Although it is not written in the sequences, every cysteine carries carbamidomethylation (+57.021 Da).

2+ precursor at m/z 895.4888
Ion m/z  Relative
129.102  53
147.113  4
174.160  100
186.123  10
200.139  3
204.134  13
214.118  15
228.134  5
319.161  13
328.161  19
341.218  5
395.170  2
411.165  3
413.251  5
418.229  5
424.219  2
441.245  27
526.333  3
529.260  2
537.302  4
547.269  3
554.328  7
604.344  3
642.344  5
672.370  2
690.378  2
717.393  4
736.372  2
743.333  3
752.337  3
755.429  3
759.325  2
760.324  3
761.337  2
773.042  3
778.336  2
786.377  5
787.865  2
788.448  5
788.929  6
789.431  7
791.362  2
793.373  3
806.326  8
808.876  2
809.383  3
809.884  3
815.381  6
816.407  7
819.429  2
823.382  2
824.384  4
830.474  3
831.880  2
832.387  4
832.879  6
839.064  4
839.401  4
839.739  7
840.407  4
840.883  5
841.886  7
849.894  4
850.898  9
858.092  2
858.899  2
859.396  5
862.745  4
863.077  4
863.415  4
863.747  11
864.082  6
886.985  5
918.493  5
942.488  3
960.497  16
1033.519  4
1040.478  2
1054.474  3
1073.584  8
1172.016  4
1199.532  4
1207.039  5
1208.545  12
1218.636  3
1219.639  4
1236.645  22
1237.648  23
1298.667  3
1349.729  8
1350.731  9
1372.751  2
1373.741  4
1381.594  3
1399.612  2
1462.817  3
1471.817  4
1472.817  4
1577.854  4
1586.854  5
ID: NVNLIYIGDKLEVN(deam)GK
ID confidence: 99%
Runners-up: n/a
Modified residues: deamidation on N14; Monoisotopic mass: 1788.9622 Da; Mass error: +0.5 ppm; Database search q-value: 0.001; Residues the ladder does not order: N1-V2, G8-D9, K10-L11
Assigned peaks:
y1: 147.113
y2: 204.134
y3: 319.161
y4: 418.229
y5: 547.269
y7: 788.448
y9: 960.497
y10: 1073.584
y11: 1236.645
y12: 1349.729
y13: 1462.817
y14(2+): 788.929
b2: 214.118
b3: 328.161
b4: 441.245
b5: 554.328
b6: 717.393
b7: 830.474
b12: 1372.751
b13: 1471.817
b14: 1586.854
y1-H2O: 129.102
y5-H2O: 529.260
y6-H2O: 642.344
y9-H2O: 942.488
y11-H2O: 1218.636
b4-NH3: 424.219
a2: 186.123
a4: 413.251
a5: 526.333
NLI internal: 341.218
y14(2+) iso1: 789.431
y11-H2O iso1: 1219.639
y11 iso1: 1237.648
y12 iso1: 1350.731
b13 iso1: 1472.817

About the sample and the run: Digest: trypsin. MS used: Q Exactive HF.